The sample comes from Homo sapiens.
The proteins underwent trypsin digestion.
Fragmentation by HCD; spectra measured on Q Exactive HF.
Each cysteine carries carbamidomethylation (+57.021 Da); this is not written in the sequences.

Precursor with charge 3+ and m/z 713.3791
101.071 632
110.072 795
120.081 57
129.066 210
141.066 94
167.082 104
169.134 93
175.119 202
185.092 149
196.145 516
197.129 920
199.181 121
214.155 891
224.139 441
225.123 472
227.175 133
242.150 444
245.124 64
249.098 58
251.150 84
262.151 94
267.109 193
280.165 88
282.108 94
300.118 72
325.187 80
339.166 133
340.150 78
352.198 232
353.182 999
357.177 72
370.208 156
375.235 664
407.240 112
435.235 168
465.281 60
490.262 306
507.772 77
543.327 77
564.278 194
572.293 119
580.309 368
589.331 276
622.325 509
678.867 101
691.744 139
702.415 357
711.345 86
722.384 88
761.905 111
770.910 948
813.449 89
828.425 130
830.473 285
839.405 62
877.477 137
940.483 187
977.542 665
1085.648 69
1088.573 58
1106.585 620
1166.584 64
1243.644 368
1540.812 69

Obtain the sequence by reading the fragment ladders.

The neutral mass is 2137.115 Da for the 3+ precursor at m/z 713.3791.

The y-ion series, read from the C-terminus, with a start of 19.018 (water plus a proton):
y1 175.119: +156.101 = R
y2 262.151: +87.032 = S
y3 375.235: +113.084 = L/I
y4 490.262: +115.027 = D
y5 589.331: +99.069 = V
y6 702.415: +113.084 = L/I
y7 830.473: +128.058 = Q
y8 977.542: +147.069 = F
y9 1106.585: +129.043 = E
y10 1243.644: +137.059 = H
y? 1540.812: +297.168 = unidentified residues
From: last y ion; to: whole peptide (MH+); difference: 597.31 = unidentified residues

b ladder (N-terminus first), start = proton (1.007):
b2 242.150: +241.143 = a gap, perhaps L/I + Q
b3 370.208: +128.058 = Q

From b 370.208, y 1540.812 and the neutral mass: 228.11 = a gap, perhaps D + L/I, or E + V, or M + P

So far the sequence reads (241.143 Da)Q(228.11 Da)(297.168 Da)HEFQLVDLSR, with masses in place of the unread parts. Each L may be isoleucine.

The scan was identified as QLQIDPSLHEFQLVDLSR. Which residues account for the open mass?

241.143: QL, 241.143 by calculation
228.11: ID, 228.111 by calculation
297.168: PSL, 297.169 by calculation
Calculated mass 2137.117 Da; observed 2137.115 Da.

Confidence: 0.99
Labelled peaks:
175.119	y1
262.151	y2
375.235	y3
490.262	y4
589.331	y5
702.415	y6
830.473	y7
977.542	y8
1106.585	y9
1243.644	y10
622.325	y10++
678.867	y11++
722.384	y12++
1540.812	y13
770.910	y13++
828.425	y14++
242.150	b2
370.208	b3
245.124	y2-NH3
813.449	y7-NH3
1088.573	y9-H2O
761.905	y13-H2O++
940.483	y16-NH3++
224.139	b2-H2O
225.123	b2-NH3
352.198	b3-H2O
353.182	b3-NH3
465.281	b4-H2O
580.309	b5-H2O
877.477	b8-H2O
507.772	b9-H2O++
101.071	a1
214.155	a2
167.082	int. PS-H2O
185.092	int. PS
249.098	int. HE-H2O
251.150	int. LH
267.109	int. HE
282.108	int. DPS-H2O
300.118	int. DPS
357.177	int. QID
435.235	int. PSLH
564.278	int. PSLHE
711.345	int. PSLHEF
110.072	immonium H
120.081	immonium F